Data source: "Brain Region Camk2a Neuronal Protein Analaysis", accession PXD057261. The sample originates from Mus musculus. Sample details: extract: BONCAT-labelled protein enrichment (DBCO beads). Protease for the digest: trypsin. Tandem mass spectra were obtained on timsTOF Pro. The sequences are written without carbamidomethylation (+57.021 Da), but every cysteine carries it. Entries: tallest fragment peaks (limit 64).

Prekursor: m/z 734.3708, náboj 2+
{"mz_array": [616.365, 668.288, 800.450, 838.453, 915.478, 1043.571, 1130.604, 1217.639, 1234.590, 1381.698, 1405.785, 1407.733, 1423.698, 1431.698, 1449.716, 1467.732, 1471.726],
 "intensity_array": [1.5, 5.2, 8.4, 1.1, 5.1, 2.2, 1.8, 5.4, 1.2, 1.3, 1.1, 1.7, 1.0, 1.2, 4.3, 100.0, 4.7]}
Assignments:
| m/z | ion |
|---|---|
| 616.365 | y6 |
| 800.450 | y8 +PS |
| 915.478 | y9 +D |
| 1043.571 | y10 +K |
| 1130.604 | y11 +S |
| 1217.639 | y12 +S |
| 668.288 | b6 |
| 1234.590 | b12 |
| 1467.732 | p |
Assignment: SYSSKDPSPTLASK
Certainty: confident, 99%
Calculated mass: 1466.7253 Da; Mass error: +1.2 ppm; Matched intensity: 89%; Cleavages seen: 7 of 13; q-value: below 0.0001; Source protein: Signal-induced proliferation-associated 1-like protein 1 (Sipa1l1, Q8C0T5); Position in protein: 1705-1718; Order taken from the database: S1-Y2, P7-S8, P9-A12, S13-K14